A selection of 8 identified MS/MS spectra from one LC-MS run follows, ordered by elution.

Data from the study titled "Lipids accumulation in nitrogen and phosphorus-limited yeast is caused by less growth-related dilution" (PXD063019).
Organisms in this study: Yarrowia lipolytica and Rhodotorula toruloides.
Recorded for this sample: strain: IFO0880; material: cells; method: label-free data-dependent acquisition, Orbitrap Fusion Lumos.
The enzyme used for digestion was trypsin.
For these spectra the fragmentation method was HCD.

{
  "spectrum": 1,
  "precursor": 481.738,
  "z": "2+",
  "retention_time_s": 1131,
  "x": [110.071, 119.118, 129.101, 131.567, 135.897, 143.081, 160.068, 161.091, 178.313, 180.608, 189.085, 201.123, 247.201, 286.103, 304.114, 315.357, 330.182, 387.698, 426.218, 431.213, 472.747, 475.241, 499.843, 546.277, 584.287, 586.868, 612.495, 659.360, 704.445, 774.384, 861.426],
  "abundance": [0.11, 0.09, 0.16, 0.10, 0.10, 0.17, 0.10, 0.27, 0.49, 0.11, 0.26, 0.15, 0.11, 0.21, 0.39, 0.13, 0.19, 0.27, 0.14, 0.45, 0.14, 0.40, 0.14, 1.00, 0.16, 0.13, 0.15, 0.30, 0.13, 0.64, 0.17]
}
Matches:
- TSDIAHYR (0.99)
Observed mass: 961.461 Da
Marked peaks: 546.277 [y4]; 774.384 [y6]; 431.213 [y7++]; 475.241 [y3]; 304.114 [b3]; 659.360 [y5]; 387.698 [y6++]; 161.091 [a2]; 189.085 [b2]; 286.103 [b3-H2O]; 330.182 [y5++]; 861.426 [y7]; 110.071 [imm(H)]

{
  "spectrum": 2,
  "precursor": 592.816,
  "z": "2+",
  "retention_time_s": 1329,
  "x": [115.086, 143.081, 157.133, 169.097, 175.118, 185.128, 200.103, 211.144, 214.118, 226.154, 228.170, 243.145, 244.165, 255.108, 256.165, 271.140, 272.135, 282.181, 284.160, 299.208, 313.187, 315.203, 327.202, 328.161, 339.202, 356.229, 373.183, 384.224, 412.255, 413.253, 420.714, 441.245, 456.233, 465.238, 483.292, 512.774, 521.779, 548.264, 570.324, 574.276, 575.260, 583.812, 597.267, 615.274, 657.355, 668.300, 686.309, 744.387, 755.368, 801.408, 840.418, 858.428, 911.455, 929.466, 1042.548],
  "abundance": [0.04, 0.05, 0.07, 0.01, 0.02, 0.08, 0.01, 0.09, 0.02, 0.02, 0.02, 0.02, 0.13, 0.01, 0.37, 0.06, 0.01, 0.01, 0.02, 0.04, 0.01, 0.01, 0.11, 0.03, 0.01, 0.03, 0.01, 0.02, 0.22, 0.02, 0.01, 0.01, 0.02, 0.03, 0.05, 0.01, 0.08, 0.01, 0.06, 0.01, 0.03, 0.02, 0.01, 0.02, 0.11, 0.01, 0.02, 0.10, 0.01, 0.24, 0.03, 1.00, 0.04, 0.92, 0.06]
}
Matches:
- AAIAGGSSSAPAPK (0.99)
Observed mass: 1183.617 Da
Marked peaks: 858.428 [y10]; 929.466 [y11]; 256.165 [b3]; 801.408 [y9]; 412.255 [y4]; 244.165 [y2]; 657.355 [y7]; 327.202 [b4]; 744.387 [y8]; 185.128 [int. AI]; 521.779 [y12++]; 157.133 [int. AI-CO]; 570.324 [y6]; 1042.548 [y12]; 143.081 [b2]; 483.292 [y5]; 299.208 [a4]; 911.455 [y11-H2O]; 115.086 [a2]; 840.418 [y10-H2O]; 465.238 [y11++]; 356.229 [a5]; 583.812 [parent-H2O++]; 384.224 [b5]; 456.233 [y11-H2O++]; 226.154 [y2-H2O]; 413.253 [a6]; 228.170 [a3]; 512.774 [y12-H2O++]; 315.203 [y3]; 313.187 [int. AIAG]; 420.714 [y10-H2O++]; 755.368 [b10-H2O]; 169.097 [int. AP]; 441.245 [b6]

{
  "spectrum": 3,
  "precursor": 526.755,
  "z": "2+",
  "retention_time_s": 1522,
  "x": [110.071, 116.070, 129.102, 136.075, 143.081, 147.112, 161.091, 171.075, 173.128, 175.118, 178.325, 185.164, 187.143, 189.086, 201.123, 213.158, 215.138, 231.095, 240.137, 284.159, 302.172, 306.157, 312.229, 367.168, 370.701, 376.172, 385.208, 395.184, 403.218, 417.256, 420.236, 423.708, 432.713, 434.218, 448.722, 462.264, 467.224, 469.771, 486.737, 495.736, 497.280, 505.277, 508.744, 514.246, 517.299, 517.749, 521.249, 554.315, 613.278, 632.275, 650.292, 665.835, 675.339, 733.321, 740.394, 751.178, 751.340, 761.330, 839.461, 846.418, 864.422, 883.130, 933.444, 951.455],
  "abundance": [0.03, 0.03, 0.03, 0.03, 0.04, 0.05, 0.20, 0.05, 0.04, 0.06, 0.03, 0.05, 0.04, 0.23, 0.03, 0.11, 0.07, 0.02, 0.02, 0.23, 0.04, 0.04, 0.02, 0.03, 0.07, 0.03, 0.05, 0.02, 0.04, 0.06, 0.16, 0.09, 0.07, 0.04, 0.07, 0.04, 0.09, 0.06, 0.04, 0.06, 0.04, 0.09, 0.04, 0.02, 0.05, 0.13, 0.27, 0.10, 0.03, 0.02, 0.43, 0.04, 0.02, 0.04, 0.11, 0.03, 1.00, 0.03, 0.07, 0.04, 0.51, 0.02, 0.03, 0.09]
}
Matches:
- TSLTESQMR (0.99)
Observed mass: 1051.495 Da
Marked peaks: 751.340 [y6]; 864.422 [y7]; 650.292 [y5]; 521.249 [y4]; 284.159 [b3-H2O]; 189.086 [b2]; 161.091 [a2]; 517.749 [parent-H2O++]; 423.708 [y7-H2O++]; 951.455 [y8]; 467.224 [y8-H2O++]; 432.713 [y7++]; 215.138 [int. LT]; 175.118 [y1]; 171.075 [b2-H2O]; 385.208 [b4-H2O]; 187.143 [int. LT-CO]; 733.321 [y6-H2O]; 173.128 [int. SL-CO]; 434.218 [y3]; 846.418 [y7-H2O]; 306.157 [y2]; 302.172 [b3]; 403.218 [b4]; 933.444 [y8-H2O]; 367.168 [y6-H2O++]; 201.123 [int. SL]; 376.172 [y6++]; 514.246 [b5-H2O]; 632.275 [y5-H2O]; 231.095 [int. TE]

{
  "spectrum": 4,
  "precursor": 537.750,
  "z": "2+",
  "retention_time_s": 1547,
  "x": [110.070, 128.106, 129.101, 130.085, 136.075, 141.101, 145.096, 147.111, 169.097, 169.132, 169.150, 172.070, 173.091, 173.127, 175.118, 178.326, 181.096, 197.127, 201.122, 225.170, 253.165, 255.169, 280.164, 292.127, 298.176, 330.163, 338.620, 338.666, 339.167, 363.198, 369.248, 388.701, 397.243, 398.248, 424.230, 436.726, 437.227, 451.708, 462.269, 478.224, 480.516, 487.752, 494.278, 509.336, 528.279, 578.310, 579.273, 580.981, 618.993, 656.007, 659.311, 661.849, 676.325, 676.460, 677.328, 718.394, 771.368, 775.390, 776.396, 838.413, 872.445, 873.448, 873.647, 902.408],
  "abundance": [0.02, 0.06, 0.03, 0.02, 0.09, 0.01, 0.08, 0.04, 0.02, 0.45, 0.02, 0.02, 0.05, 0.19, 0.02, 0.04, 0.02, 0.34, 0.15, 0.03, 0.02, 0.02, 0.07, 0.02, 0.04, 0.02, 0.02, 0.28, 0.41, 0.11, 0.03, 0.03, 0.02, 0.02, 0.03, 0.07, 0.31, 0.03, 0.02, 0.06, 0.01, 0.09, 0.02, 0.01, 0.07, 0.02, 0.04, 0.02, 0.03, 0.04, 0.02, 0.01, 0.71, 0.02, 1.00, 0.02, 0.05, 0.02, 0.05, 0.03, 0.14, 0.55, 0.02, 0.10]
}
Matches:
- TAMNM(ox)VYTK (0.90)
Observed mass: 1073.485 Da
Marked peaks: 902.408 [y7]; 136.075 [imm(Y)]; 145.096 [a2]; 478.224 [y8-H2O++]; 771.368 [y6]; 173.091 [b2]; 147.111 [y1]; 451.708 [y7++]; 129.101 [y1-H2O]; 838.413 [y7-CH4SO]; 130.085 [y1-NH3]

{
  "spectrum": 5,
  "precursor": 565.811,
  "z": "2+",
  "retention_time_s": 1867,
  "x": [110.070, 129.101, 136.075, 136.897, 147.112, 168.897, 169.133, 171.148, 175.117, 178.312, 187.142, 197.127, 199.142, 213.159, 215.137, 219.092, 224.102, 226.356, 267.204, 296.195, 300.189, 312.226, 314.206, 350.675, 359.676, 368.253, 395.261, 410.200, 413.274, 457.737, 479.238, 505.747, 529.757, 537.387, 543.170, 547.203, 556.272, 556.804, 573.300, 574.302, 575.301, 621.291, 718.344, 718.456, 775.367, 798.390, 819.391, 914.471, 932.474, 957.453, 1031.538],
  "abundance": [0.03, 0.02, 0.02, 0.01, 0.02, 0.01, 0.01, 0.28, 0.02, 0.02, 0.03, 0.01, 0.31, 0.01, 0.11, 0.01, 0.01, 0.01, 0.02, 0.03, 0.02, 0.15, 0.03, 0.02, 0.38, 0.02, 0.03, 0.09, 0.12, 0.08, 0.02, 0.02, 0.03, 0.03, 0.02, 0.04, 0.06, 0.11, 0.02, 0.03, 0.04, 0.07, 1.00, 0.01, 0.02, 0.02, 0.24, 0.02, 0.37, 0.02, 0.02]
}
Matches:
- VVLTPGSASGSR (0.99)
Observed mass: 1129.607 Da
Marked peaks: 718.344 [y8]; 359.676 [y8++]; 932.474 [y10]; 199.142 [b2]; 171.148 [a2]; 819.391 [y9]; 312.226 [b3]; 413.274 [b4]; 556.804 [parent-H2O++]; 215.137 [int. LT]; 410.200 [y9++]; 457.737 [y10-H2O++]; 621.291 [y7]; 187.142 [int. LT-CO]; 395.261 [b4-H2O]; 296.195 [int. VLT-H2O]; 314.206 [int. VLT]; 175.117 [y1]; 914.471 [y10-H2O]; 1031.538 [y11]; 197.127 [int. LT-H2O]; 213.159 [int. VL]

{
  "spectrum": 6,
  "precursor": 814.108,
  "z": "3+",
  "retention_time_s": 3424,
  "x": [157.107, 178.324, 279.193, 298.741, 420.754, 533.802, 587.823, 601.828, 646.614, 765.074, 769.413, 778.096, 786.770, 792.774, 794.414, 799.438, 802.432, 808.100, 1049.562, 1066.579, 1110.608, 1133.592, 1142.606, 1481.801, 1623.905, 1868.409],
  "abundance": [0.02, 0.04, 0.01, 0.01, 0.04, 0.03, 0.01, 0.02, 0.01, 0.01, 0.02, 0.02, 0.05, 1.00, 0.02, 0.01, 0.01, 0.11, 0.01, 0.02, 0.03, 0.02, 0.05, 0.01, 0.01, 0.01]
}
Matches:
- RPVIYAGQGM(ox)LATPEGPELLRR (0.90)
Observed mass: 2439.302 Da
Marked peaks: 792.774 [parent-CH4SO+++]; 808.100 [parent-H2O+++]; 1142.606 [y21++]; 420.754 [y7++]; 1110.608 [y21-CH4SO++]; 533.802 [y9++]; 157.107 [y1-H2O]; 1133.592 [b21++]; 769.413 [y14-H2O++]; 1066.579 [y9]; 601.828 [b11++]; 1481.801 [y13-NH3]; 279.193 [y4++]; 1049.562 [y9-NH3]

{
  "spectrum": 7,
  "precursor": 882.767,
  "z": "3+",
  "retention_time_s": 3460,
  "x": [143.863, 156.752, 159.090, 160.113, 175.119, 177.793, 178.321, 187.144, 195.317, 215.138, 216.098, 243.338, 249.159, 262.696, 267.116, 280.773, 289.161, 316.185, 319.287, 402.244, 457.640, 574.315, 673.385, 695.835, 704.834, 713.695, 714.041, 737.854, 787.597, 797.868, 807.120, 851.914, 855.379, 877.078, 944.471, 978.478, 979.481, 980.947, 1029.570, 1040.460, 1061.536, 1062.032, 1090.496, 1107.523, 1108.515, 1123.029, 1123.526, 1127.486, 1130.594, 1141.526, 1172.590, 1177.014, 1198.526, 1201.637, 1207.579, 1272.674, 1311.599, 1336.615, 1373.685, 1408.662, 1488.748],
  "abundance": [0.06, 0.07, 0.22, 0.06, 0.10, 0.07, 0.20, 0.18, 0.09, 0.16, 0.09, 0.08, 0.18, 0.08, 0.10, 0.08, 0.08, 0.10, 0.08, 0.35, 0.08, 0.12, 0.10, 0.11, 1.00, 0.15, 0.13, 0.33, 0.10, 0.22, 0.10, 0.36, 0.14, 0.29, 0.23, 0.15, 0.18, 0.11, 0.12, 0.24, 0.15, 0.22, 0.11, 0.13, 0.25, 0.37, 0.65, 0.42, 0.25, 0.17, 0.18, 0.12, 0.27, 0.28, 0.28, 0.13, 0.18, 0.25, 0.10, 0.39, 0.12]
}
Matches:
- SQYEPFRPTRPDLDEQLGDINR (0.90)
From protein: FGENESH: predicted gene_6.97 protein (FGENESH: predicted gene_6.97, A0A0K3CC69); Observed mass: 2645.279 Da
Marked peaks: 1123.526 [b19++ isotope]; 1123.029 [b19++]; 851.914 [b14++]; 402.244 [y3]; 737.854 [b12++]; 877.078 [parent-NH3+++]; 1207.579 [y20-NH3++]; 944.471 [y8]; 1062.032 [y18-NH3++ isotope]; 1172.590 [y10]; 1061.536 [y18-NH3++]; 175.119 [y1]; 216.098 [b2]; 289.161 [y2]

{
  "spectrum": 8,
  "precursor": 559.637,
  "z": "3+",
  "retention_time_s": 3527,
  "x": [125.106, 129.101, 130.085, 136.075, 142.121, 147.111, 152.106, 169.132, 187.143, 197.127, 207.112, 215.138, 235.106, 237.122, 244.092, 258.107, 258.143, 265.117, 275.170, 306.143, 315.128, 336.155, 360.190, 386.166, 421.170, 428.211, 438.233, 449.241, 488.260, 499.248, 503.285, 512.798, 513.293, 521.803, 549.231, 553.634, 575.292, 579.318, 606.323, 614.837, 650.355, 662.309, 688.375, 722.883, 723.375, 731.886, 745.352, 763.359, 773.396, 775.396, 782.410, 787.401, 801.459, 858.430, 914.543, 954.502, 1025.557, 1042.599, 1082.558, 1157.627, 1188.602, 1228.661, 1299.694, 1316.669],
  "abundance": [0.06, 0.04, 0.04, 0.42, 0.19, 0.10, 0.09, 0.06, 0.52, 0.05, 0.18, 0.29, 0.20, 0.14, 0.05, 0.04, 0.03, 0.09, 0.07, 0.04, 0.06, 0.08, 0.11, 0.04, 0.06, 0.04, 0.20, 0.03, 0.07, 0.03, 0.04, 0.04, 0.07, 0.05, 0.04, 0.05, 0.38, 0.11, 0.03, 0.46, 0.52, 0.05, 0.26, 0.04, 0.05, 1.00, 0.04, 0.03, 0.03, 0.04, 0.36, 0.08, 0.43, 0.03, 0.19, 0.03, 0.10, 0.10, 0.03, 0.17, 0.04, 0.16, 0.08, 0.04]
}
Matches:
- LTYAADQILIHYQK (0.99)
Observed mass: 1675.889 Da
Marked peaks: 731.886 [y12++]; 650.355 [y11++]; 187.143 [a2]; 614.837 [y10++]; 801.459 [y6]; 136.075 [imm(Y)]; 575.292 [y4]; 782.410 [y13++]; 215.138 [b2]; 688.375 [y5]; 235.106 [int. YA]; 438.233 [y3]; 914.543 [y7]; 207.112 [int. YA-CO]; 1157.627 [y9]; 1228.661 [y10]; 237.122 [int. TY-CO]; 579.318 [y9++]; 360.190 [b3-H2O]; 1042.599 [y8]; 147.111 [y1]; 265.117 [int. TY]; 1299.694 [y11]; 336.155 [int. TYA]; 513.293 [y8-NH3++]; 275.170 [y2]; 488.260 [y12+++]; 315.128 [int. ADQ]; 421.170 [int. YAAD]; 197.127 [b2-H2O]; 723.375 [y12-NH3++]; 521.803 [y8++]; 244.092 [int. DQ]; 553.634 [parent-H2O+++]; 306.143 [int. YAA]; 745.352 [b7-H2O]; 428.211 [int. ADQI]; 386.166 [int. AADQ]; 130.085 [y1-NH3]; 722.883 [y12-H2O++]; 258.107 [int. AAD]; 129.101 [y1-H2O]; 258.143 [y2-NH3]; 606.323 [y10-NH3++]; 763.359 [b7]; 773.396 [y13-H2O++]; 449.241 [b4]; 858.430 [b8-H2O]